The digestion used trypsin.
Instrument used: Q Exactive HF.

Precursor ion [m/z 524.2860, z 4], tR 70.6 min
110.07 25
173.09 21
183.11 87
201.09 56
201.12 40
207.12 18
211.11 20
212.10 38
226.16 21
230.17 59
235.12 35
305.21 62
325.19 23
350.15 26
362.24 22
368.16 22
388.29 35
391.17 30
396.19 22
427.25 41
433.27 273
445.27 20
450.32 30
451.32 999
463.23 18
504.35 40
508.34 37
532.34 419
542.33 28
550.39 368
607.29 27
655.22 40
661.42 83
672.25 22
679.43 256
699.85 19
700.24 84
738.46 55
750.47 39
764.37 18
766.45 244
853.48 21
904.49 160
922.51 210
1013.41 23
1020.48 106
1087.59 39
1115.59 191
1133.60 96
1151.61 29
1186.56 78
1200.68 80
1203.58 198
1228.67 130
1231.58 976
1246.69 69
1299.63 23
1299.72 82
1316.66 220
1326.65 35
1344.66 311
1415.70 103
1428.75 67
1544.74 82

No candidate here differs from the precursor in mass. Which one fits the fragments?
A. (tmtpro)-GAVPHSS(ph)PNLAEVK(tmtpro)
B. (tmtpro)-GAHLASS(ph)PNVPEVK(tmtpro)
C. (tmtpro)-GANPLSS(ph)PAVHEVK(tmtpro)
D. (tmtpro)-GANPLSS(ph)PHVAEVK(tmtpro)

A, sequence (tmtpro)-GAVPHSS(ph)PNLAEVK(tmtpro). b and y ions matched in the spectrum: 16 for A, 8 for B, 9 for C and 11 for D.

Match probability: 99%
Assigned peaks: 110.07 immonium H, 173.09 internal AE-CO, 201.09 internal AE, 207.12 internal PH-CO, 212.10 internal PN, 226.16 y1^2, 235.12 internal PH, 305.21 tag ion, 325.19 internal PNL, 362.24 b1, 427.25 b6^2, 433.27 b2, 451.32 y1, 504.35 a3, 532.34 b3, 550.39 y2, 607.29 b9-H2O^2, 661.42 y3-H2O, 679.43 y3, 699.85 b11-NH3^2, 700.24 internal PHSS(ph)PN, 738.46 a5, 750.47 y4, 766.45 b5, 853.48 b6, 922.51 b7-H3PO4, 1020.48 b7, 1133.60 b9-H3PO4, 1203.58 a9, 1231.58 b9, 1246.69 b10-H3PO4, 1316.66 a10, 1326.65 b10-H2O, 1344.66 b10, 1415.70 b11, 1544.74 b12